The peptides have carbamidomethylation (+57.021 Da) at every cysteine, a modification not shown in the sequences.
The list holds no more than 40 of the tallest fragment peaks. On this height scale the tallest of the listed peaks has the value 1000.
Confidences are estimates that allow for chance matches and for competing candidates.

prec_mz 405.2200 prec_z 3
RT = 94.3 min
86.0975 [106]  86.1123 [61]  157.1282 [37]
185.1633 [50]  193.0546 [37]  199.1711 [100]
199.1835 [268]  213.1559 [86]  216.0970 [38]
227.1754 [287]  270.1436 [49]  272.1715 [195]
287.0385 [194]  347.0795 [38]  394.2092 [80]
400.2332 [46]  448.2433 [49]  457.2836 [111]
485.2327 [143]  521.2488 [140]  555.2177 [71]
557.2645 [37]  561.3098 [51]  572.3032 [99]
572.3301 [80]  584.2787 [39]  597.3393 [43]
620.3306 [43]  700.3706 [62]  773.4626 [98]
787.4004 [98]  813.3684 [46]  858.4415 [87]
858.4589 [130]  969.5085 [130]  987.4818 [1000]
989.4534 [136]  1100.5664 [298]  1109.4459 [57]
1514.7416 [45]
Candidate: LLEASQDGKPR
Confidence: 0.99
Competing matches: -
Mods: none; Chemical formula: C51H88N16O18; Theoretical neutral mass: 1212.6463 Da; Precursor error: -6.6 ppm; Share of listed intensity explained: 58%; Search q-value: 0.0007; Order not shown by the fragments: Q6-D7, G8-K9, P10-R11
Fragment annotation:
ion	m/z
L/I immonium	86.0975
a2	199.1835
int. SQ	216.0970
b2	227.1754
y2	272.1715
y7 2+	394.2092
y4	457.2836
y9-H2O 2+	485.2327
y6	700.3706
y7	787.4004
y8	858.4415
y9	987.4818
y10	1100.5664

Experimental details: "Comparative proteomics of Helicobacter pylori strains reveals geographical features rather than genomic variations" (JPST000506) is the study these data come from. Experimental condition: organism: Helicobacter pylori. Proteolysis: trypsin.